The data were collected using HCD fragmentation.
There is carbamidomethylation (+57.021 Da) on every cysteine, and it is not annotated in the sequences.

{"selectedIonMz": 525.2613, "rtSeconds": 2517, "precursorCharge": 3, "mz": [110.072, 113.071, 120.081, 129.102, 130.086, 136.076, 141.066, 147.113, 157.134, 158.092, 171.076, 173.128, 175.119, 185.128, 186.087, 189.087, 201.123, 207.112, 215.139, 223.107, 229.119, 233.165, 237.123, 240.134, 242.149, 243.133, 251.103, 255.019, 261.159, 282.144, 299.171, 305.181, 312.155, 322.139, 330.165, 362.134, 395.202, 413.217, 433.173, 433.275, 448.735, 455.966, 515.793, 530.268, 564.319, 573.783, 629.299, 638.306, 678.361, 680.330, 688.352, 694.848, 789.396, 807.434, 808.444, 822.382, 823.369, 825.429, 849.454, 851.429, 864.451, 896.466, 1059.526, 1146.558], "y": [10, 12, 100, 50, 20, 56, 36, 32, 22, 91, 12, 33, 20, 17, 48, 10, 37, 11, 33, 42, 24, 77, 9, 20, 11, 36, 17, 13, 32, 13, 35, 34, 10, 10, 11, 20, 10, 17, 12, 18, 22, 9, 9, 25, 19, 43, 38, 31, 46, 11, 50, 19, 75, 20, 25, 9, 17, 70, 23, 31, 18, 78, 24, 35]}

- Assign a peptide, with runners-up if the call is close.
  NALESYAFN[Deamidated]MKSVV
How sure: strong
Alternatives: none close

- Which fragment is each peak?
  immonium F at 120.08, immonium Y at 136.08, int AL-CO at 157.13, a2 at 158.09, int AL at 185.13, b2 at 186.09, int SY at 251.10, b3-NH3 at 282.14, b3 at 299.17, y7^2+ at 413.22, y8^2+ at 448.74, y9^2+ at 530.27, y10^2+ at 573.78, y11-H2O^2+ at 629.30, y11^2+ at 638.31, y6 at 678.36, y12^2+ at 694.85, y7 at 825.43, y8 at 896.47, y9 at 1059.53, y10 at 1146.56

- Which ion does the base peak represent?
  m/z 120.081 represents immonium F, namely the immonium ion of phenylalanine.